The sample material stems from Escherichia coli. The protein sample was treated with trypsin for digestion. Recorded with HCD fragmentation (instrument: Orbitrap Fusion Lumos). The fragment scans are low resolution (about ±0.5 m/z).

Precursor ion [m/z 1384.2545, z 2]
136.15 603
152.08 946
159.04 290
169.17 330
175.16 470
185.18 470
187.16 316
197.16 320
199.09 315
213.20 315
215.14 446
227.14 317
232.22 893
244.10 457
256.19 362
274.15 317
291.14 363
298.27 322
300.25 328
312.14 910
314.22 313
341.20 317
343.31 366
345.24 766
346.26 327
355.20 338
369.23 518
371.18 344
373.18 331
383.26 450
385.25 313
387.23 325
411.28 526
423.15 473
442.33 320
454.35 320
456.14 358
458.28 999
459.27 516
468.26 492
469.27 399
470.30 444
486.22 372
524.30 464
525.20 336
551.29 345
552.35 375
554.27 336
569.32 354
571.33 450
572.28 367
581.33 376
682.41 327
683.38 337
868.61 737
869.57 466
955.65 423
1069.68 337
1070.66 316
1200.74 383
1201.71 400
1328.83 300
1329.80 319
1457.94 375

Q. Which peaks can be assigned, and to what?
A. y1 +R at 175.16, y2 +G at 232.22, y3 +I at 345.24, y4 +I at 458.28, y8 at 868.61, y9 +S at 955.65, y10 +N at 1069.68, y11 +M at 1200.74, y12 +Q at 1328.83, b2 +VI at 213.20, b4 +DG at 385.25, b5 +T at 486.22, b5-H2O at 468.26, b6-H2O at 581.33, b7-H2O at 682.41, a2 at 185.18, a3 at 300.25, y8 M+1 at 869.57

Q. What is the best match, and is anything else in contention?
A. {"VIDGTLTQLGELAQQMNSPSLIIIGR": "99%"}

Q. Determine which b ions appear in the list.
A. b2, b4 and b5.

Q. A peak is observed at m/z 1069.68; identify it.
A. The identity of the m/z 1069.68 peak is y10: the last 10 residues (NSPSLIIIGR), charge 1+.

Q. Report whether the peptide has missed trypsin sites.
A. No, none.

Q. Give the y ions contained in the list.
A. y1, y2, y3, y4, y8, y9, y10, y11 and y12.